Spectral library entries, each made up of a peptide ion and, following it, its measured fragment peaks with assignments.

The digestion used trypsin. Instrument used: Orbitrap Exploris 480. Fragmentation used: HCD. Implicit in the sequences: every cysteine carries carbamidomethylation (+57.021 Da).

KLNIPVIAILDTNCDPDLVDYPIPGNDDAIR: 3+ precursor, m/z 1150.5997
120.0803 7
129.1016 5
136.0748 10 Imm-Y
159.0905 3
169.0964 3
169.1325 3 int(PV-CO)
171.1119 3
175.1174 16 y1
183.1476 9 int(IP-CO)
185.1270 4 int(IA)
197.1273 6 int(PV)
211.1435 6 int(IP)
212.1022 3
213.0858 9 int(DP)
217.0808 4 int(DT)
226.5423 43
226.5725 5
228.1329 4 int(LN)
242.1485 3
261.1219 4 int(YP)
272.1692 5
279.0966 3 int(DY)
310.2104 4 int(IPV)
326.1673 8 int(PDL)
339.2035 3 b3-NH3
341.2184 3 int(LNI)
359.2381 8 y3
376.1495 3 int(DYP)
381.2480 6 b7-NH3++
429.2073 13 y8++
441.3151 6 a4
452.2855 3 b4-NH3
469.3119 14 b4
474.2676 9 y4
494.3321 5 int(PVIAI)
540.2570 8
615.8091 4 y11++
665.4313 7 b6
703.3336 4 y6
722.4503 4
760.3573 5 y7
778.5212 12 b7
784.4031 5
786.3871 3
832.3594 3
839.4110 3
840.3895 4 y8-NH3
849.5583 10 b8
857.4052 100 y8
884.4443 4
905.4355 5
924.4176 3
962.6382 14 b9
964.6276 3
970.4915 6 y9
1015.5145 3
1016.4935 6
1018.5170 3
1023.9464 5
1024.9244 5
1044.4634 3
1045.4880 3
1067.5400 67 y10
1075.7200 7 b10
1076.7363 3
1086.5426 3
1087.5424 4
1133.5312 3
1140.5618 3
1144.5286 4
1152.5563 4
1186.5848 4
1187.5881 4
1188.5758 3
1190.7522 4 b11
1206.6050 3
1212.5833 5 y11-H2O
1230.6068 18 y11
1266.5823 3
1289.6703 3
1311.6176 3
1316.6240 3
1317.6259 5
1329.6227 3
1331.6808 3
1345.6375 27 y12
1372.6843 3
1416.7041 5
1417.6812 4
1418.6859 5
1424.6636 3
1444.7026 9 y13
1445.6915 10
1466.7029 3
1504.7046 4
1505.7262 7
1567.7819 3
1575.7482 4
1680.8965 9 b15
1769.8629 5 y16
Probability correct: 90%